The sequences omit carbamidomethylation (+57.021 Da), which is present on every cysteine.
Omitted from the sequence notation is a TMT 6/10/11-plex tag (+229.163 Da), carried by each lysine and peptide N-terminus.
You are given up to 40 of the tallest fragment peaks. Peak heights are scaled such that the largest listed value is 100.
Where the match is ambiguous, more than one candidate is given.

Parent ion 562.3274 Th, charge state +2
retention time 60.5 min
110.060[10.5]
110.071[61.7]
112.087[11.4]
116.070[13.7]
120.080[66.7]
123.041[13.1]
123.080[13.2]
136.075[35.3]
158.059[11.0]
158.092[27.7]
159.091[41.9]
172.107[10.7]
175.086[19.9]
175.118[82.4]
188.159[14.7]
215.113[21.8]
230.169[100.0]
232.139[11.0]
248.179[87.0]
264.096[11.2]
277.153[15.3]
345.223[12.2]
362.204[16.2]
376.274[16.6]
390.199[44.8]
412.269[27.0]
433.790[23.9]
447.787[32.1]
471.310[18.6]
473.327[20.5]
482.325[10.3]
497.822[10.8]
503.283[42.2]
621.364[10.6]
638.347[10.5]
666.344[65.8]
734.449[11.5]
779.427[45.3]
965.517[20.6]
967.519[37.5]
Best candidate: CLYLIGR 0.99
Molecular formula: C48[13C]4H87N12[15N]O12S | Calculated monoisotopic mass: 1122.6422 Da | Mass error: -1.8 ppm | Bond coverage: 6 of 6 | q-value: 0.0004 | Protein match: Unconventional myosin-Ie (Myo1e, E9Q634) | Organism: Mus musculus | Observed mass: 1122.640 Da | Residues the ladder does not order: none
Peaks accounted for:
112.087: imm. R-NH3
136.075: imm. Y
158.092: y1-NH3+
175.118: y1+
215.113: y2-NH3+
230.169: cleaved tag
232.139: y2+
345.223: y3+
362.204: a1+
390.199: b1+
503.283: b2+
621.364: y5+
638.347: a3+
666.344: b3+
734.449: y6+
779.427: b4+

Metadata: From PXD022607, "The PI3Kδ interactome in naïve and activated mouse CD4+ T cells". Source species: Mus musculus. The sample: material: CD4+ T cell blasts; extract: streptavidin affinity purification; mixed: p110δ-AviTag vs control pull-down, unstimulated vs TCR-stimulated. The digesting enzyme was trypsin. Note that the data were acquired on Q Exactive Plus with HCD fragmentation.